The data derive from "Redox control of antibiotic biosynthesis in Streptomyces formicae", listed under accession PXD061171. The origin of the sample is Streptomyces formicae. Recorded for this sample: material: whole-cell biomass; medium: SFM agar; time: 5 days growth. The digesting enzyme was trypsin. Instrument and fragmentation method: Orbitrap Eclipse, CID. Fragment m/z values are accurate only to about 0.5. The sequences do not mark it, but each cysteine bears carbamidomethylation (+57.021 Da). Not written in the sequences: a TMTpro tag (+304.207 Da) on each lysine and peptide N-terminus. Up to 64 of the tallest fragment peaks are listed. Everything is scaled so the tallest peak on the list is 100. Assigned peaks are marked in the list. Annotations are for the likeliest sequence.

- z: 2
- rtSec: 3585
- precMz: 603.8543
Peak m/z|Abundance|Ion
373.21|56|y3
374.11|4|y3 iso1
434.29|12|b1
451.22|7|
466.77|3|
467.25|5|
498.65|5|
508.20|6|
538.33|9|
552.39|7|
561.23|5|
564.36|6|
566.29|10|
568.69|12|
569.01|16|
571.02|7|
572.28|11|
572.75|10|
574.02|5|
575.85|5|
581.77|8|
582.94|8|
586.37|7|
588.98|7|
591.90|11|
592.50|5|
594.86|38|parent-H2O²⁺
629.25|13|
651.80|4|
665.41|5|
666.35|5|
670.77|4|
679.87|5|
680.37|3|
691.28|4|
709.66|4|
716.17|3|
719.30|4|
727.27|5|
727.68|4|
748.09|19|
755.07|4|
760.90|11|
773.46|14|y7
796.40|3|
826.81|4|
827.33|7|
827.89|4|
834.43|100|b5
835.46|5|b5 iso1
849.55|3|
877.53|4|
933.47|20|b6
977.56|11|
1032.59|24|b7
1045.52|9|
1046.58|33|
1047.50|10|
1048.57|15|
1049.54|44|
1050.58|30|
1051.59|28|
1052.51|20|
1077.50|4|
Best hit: ETALDVVR
P(correct): 0.95
Mods: only the fixed ones; Monoisotopic mass: 1205.6940 Da; Share of listed intensity explained: 35%; Backbone bonds with an ion: 4 of 7; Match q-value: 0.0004; Observed mass: 1205.694 Da; Residues the ladder does not order: T2-D5